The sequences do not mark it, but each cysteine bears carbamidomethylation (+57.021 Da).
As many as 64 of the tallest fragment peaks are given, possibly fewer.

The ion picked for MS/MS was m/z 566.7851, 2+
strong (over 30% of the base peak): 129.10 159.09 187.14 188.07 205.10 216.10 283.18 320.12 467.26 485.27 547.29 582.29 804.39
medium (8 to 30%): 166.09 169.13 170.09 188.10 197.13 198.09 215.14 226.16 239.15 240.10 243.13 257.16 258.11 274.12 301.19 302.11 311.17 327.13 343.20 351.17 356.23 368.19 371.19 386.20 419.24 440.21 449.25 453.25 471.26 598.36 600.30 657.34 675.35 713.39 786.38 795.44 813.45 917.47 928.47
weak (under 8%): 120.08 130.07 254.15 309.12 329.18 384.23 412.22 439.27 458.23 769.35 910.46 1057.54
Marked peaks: 205.10 y1, 320.12 y2, 547.29 y4, 675.35 y5, 804.39 y6, 917.47 y7, 216.10 b3, 329.18 b4, 458.23 b5, 813.45 b8, 928.47 b9, 302.11 y2-H2O, 657.34 y5-H2O, 786.38 y6-H2O, 1057.54 y9-H2O, 198.09 b3-H2O, 311.17 b4-H2O, 440.21 b5-H2O, 795.44 b8-H2O, 910.46 b9-H2O, 188.10 a3, 301.19 a4, 343.20 internal-KVD, 356.23 internal-QKV, 368.19 internal-EQK-H2O, 371.19 internal-IEQ, 386.20 internal-EQK, 471.26 internal-QKVD, 485.27 internal-EQKV
Proposed peptide: GGTIEQKVDW
Assignment confidence: secure, 99%
Could also be: nothing close
Elemental formula: C50H77N13O17
Calculated monoisotopic mass: 1131.5560 Da
Error: -0.3 ppm
Explained intensity: 44%
Backbone bonds with an ion: 6 of 9
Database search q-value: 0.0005
Protein: Large ribosomal subunit protein uL3 (rpl-3, P50880)
Organism: Caenorhabditis elegans
Neutral mass: 1131.556 Da
Order taken from the database: G1-T3, K7-V8

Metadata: Species: Caenorhabditis elegans. Experimental condition: strain: syp-4::ha(ie29); gfp::cosa-1(meIs8); genotype: HA-tagged SYP-4, GFP-tagged COSA-1; material: meiotic nuclei from germline; time: young adult (48 hours after L1); medium: peptone-enriched nematode growth medium with E. coli OP50; treatment: bait: anti-HA antibody (SYP-4::HA); extract: anti-HA immunoprecipitation, in-gel digestion. The proteins underwent chymotrypsin digestion.